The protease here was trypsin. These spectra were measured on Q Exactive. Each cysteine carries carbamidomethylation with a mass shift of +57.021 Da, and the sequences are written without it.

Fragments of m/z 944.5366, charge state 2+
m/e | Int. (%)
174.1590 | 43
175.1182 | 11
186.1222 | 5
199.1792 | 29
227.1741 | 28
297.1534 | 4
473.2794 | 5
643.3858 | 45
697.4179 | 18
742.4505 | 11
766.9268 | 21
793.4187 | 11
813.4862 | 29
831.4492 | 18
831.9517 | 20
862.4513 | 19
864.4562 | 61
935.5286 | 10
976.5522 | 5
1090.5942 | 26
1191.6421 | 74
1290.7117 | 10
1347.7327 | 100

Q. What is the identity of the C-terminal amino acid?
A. Arginine [R].

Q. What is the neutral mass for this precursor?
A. The neutral mass is 1887.059 Da, from (m/z − 1.00728) × 2.

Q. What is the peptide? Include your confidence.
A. {"IIEGKGVTNYAVGLAVQR": "near certain, 99%"}

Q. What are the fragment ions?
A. 175.12 -> y1, 186.12 -> GK internal, 199.18 -> a2, 227.17 -> b2, 473.28 -> y4, 643.39 -> y6, 697.42 -> b7, 742.45 -> y7, 766.93 -> y15++, 813.49 -> y8, 831.45 -> y16++, 831.95 -> y16++ iso1, 935.53 -> prec-H2O++, 976.55 -> y9, 1090.59 -> y10, 1191.64 -> y11, 1290.71 -> y12, 1347.73 -> y13

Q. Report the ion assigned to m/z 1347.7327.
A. m/z 1347.7327 is identified as y13, representing the last 13 residues (GVTNYAVGLAVQR), charge 1+.

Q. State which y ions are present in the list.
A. y1, y4, y6, y7, y8, y9, y10, y11, y12, y13, y15 and y16.